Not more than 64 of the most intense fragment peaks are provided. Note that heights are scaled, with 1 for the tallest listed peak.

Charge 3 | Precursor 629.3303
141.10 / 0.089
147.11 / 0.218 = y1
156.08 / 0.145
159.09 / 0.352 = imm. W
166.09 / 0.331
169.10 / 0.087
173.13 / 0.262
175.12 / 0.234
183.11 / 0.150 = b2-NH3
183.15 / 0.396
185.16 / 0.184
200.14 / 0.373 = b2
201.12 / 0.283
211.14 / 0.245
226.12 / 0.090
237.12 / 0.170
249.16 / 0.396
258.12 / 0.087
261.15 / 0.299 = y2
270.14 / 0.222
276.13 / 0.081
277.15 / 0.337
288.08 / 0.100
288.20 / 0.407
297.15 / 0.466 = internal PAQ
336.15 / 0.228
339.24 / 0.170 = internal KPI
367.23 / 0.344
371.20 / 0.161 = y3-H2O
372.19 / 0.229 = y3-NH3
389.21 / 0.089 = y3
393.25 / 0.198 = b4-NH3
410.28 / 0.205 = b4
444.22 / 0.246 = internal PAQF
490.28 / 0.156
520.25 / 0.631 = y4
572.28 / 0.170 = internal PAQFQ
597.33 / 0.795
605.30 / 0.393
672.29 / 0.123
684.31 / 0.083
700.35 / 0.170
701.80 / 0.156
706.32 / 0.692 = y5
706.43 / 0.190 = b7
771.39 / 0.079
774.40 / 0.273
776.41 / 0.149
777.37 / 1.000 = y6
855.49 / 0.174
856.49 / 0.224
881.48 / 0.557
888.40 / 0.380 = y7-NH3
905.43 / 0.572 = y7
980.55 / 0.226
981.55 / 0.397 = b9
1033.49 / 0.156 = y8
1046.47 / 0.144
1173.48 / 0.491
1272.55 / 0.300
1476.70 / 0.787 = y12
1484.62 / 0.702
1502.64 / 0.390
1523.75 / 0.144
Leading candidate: AKPIPAQFQQAWMQNK (confident)
Modified residues: none
Backbone bonds with an ion: 11 of 15
Protein's organism: Homo sapiens
Cleavage: one end was not made by the enzyme

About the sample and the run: Species: Homo sapiens. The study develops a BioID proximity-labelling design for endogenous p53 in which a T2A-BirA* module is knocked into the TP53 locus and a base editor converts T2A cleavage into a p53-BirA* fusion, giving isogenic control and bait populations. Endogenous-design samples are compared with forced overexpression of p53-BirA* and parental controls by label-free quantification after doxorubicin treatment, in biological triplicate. The sample: strain: HCT116; material: cells; treatment: doxorubicin and biotin; dose: doxorubicin 1 µM; biotin 50 µM; time: 24 h; medium: McCoy's 5A with dialyzed FBS; extract: streptavidin enrichment of biotinylated proteins. Protein cleavage by trypsin. Spectra were acquired on Q Exactive. Note that fragments of known charge are reported as if singly charged.